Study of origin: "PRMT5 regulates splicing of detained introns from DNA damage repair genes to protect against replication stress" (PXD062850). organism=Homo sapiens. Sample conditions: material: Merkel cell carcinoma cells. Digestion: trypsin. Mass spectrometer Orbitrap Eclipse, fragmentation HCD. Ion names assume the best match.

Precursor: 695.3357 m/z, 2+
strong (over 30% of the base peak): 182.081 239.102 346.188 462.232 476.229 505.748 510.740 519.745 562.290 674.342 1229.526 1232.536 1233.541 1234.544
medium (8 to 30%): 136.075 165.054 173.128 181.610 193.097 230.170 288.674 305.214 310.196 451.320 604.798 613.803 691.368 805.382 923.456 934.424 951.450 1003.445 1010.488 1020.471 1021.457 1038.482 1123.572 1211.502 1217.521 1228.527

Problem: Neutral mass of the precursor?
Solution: 1388.657 Da [(m/z − 1.00728) × 2].

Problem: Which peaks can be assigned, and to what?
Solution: 136.075 imm. Y | 182.081 y1 | 239.102 y2 | 305.214 cleaved tag | 476.229 b5^2+ | 510.740 b6-H2O^2+ | 519.745 b6^2+ | 604.798 b8^2+ | 674.342 b3-NH3 | 691.368 b3 | 805.382 b4-NH3 | 923.456 a5 | 934.424 b5-NH3 | 951.450 b5 | 1010.488 a6 | 1020.471 b6-H2O | 1021.457 b6-NH3 | 1038.482 b6

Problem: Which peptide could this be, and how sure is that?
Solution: [+304.2071]-RDDMESLGY
Estimated confidence: near certain, 99%

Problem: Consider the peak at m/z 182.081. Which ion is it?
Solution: m/z 182.081 is due to y1, that is, the last residue (Y), charge 1+.

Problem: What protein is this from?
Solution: Casein kinase I isoform alpha-like (CSNK1A1L, Q8N752), residues 201 to 209 (not unique: other genes encoding it, 1).